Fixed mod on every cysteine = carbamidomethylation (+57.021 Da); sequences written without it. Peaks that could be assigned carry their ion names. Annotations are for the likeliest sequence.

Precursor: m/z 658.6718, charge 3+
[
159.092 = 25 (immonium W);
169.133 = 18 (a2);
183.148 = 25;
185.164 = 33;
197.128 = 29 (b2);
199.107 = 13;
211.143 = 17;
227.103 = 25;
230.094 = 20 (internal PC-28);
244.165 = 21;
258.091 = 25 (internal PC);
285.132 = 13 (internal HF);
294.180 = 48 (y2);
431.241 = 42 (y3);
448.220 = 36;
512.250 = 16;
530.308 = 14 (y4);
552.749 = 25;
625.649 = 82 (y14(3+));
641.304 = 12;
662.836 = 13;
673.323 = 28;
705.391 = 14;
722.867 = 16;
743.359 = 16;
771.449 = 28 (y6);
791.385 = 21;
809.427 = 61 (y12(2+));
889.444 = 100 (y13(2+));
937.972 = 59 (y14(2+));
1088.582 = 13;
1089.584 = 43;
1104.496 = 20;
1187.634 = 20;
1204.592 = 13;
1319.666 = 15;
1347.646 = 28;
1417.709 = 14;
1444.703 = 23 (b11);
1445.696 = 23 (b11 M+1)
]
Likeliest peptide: VPCFLRDWELQVHFK 99%
Formula: C93H136N24O22S
Monoisotopic mass: 1972.9982 Da
Share of listed intensity explained: 55%
Backbone bonds with an ion: 7 of 14
Precursor neutral mass: 1972.994 Da

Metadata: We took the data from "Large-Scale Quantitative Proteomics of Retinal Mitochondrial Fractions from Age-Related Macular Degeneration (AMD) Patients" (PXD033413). The material is from Homo sapiens. The sample: material: retinal pigment epithelium, organelle-enriched fraction; clinical group: early AMD (Minnesota Grading System stage 2). Enzyme: trypsin. Instrument: Orbitrap Fusion Lumos.